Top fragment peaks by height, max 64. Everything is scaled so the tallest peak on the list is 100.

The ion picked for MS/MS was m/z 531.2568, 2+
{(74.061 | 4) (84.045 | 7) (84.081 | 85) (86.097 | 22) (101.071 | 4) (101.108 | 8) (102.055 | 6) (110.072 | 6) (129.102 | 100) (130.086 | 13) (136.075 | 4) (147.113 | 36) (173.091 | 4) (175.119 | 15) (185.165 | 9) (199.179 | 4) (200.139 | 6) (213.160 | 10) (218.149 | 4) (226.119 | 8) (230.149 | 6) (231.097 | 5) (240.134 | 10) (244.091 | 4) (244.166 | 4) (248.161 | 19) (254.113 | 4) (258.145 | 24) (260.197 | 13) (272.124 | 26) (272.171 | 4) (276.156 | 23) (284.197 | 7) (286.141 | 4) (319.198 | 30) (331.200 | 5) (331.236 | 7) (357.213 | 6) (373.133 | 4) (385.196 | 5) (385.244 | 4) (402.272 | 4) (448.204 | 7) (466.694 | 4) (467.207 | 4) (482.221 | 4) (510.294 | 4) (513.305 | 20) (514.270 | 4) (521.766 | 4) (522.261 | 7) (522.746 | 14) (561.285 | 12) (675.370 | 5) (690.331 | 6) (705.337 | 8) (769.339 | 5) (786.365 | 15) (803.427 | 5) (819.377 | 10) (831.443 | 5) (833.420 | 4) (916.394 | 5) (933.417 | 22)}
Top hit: KNEELGDEK
Reliability: 99%
Mods: none
Elemental formula: C43H72N12O19
Theoretical neutral mass: 1060.5037 Da
Order not fixed by the main ion series: G6-D7
Fragment assignments:
* 147.113 = y1
* 276.156 = y2
* 448.204 = y4
* 561.285 = y5
* 690.331 = y6
* 819.377 = y7
* 933.417 = y8
* 467.207 = y8^2
* 786.365 = b7
* 129.102 = y1-H2O
* 130.086 = y1-NH3
* 258.145 = y2-H2O
* 916.394 = y8-NH3
* 226.119 = b2-NH3
* 769.339 = b7-NH3
* 101.108 = a1
* 522.746 = precursor-NH3^2
* 286.141 = int LGD
* 373.133 = int NEE
* 84.045 = immonium E-H2O
* 84.081 = immonium K-NH3
* 86.097 = immonium L/I
* 102.055 = immonium E

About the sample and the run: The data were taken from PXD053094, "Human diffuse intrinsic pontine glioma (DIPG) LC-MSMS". In terms of species, the sample is from Homo sapiens. The sample: material: anti-Flag immunoprecipitate from whole-cell lysate; extract: Flag affinity pull-down, SDS-PAGE gel bands. Proteins were cut into peptides with trypsin. The instrument was Q Exactive HF, and the fragmentation method was HCD.